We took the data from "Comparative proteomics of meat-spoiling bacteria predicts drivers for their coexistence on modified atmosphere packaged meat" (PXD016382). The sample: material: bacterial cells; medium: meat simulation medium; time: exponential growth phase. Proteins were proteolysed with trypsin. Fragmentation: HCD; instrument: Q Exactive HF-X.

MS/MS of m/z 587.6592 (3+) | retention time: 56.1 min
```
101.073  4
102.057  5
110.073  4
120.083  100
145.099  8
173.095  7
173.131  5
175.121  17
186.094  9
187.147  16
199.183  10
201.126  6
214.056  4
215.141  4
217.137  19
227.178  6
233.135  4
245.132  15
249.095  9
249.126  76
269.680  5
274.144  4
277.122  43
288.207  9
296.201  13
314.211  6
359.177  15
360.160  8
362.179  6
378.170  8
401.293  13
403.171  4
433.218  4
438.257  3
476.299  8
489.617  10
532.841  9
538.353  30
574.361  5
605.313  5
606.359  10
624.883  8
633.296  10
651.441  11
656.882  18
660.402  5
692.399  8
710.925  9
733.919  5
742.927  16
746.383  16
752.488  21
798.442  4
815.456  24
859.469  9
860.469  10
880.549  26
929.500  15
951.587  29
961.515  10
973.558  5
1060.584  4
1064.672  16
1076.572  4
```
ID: FETATM[Oxidation]LAQTIHLLR
Posterior probability: 0.99
PTMs: oxidation on M6
Formula: C78H129N21O23S
Calculated mass: 1759.9291 Da
Share of listed intensity explained: 76%
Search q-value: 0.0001
Protein's organism: Carnobacterium divergens
Order not shown by the fragments: F1-E2
Peak labels:
175.12  y(1)
288.21  y(2)
401.29  y(3)
538.35  y(4)
269.68  y(4)++
651.44  y(5)
752.49  y(6)
880.55  y(7)
951.59  y(8)
476.30  y(8)++
1064.67  y(9)
532.84  y(9)++
606.36  y(10)++
656.88  y(11)++
692.40  y(12)++
742.93  y(13)++
277.12  b(2)
378.17  b(3)
574.36  y(10)-CH4SO++
624.88  y(11)-CH4SO++
660.40  y(12)-CH4SO++
710.93  y(13)-CH4SO++
733.92  y(13)-H2O++
798.44  y(14)-H2O++
360.16  b(3)-H2O
633.30  b(6)-CH4SO
746.38  b(7)-CH4SO
249.13  a(2)
145.10  int(TA-CO)
173.10  int(TA)
187.15  int(TI-CO)
199.18  int(LL-CO)
215.14  int(TI)
227.18  int(LL)
249.10  int(TM[Oxidation])
274.14  int(TAT)
362.18  int(TM[Oxidation]L)
433.22  int(ATM[Oxidation]L)
101.07  imm(Q)
102.06  imm(E)
110.07  imm(H)
120.08  imm(F)